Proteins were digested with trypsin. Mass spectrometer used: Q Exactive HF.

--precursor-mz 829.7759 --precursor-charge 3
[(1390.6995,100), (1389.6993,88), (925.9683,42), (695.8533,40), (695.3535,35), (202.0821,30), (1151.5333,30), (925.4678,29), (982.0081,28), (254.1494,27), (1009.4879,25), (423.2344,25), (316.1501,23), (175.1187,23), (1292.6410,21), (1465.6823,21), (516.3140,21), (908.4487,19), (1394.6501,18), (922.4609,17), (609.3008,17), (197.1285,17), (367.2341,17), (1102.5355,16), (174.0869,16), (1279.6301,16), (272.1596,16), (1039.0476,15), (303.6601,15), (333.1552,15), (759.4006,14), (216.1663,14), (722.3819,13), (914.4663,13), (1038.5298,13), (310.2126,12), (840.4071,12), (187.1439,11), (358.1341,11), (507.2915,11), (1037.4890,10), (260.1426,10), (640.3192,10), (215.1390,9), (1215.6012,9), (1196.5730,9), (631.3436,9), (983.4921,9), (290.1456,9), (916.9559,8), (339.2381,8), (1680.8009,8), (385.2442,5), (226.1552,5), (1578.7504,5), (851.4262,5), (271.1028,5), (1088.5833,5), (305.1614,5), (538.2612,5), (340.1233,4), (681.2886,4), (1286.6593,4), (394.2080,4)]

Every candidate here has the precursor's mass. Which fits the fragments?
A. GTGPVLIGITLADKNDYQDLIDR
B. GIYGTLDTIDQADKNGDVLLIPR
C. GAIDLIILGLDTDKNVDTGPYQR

GTGPVLIGITLADKNDYQDLIDR, listed as A. The counts of b and y ions that match are 15 for A, 1 for B and 2 for C.

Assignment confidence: near certain, 99%
Labelled peaks: 175.1187 -> y1, 290.1456 -> y2, 516.3140 -> y4, 631.3436 -> y5, 759.4006 -> y6, 922.4609 -> y7, 1037.4890 -> y8, 1151.5333 -> y9, 1279.6301 -> y10, 640.3192 -> y10^2, 1394.6501 -> y11, 1465.6823 -> y12, 840.4071 -> y14^2, 925.4678 -> y16^2, 982.0081 -> y17^2, 916.9559 -> y16-NH3^2, 394.2080 -> b5-H2O, 507.2915 -> b6-H2O, 254.1494 -> int(GPV), 272.1596 -> int(GIT), 310.2126 -> int(PVL), 367.2341 -> int(GPVL), 385.2442 -> int(IGIT), 925.9683 -> y16^2 M+1
Likely also present: NSSSFSDLMKPPSVTGELADFTR, 3+, precursor 829.40. Ions: 202.0821 -> b2, 423.2344 -> y3, 538.2612 -> y4, 609.3008 -> y5, 722.3819 -> y6, 851.4262 -> y7, 908.4487 -> y8, 1009.4879 -> y9, 1292.6410 -> y12, 1389.6993 -> y13, 1578.7504 -> b15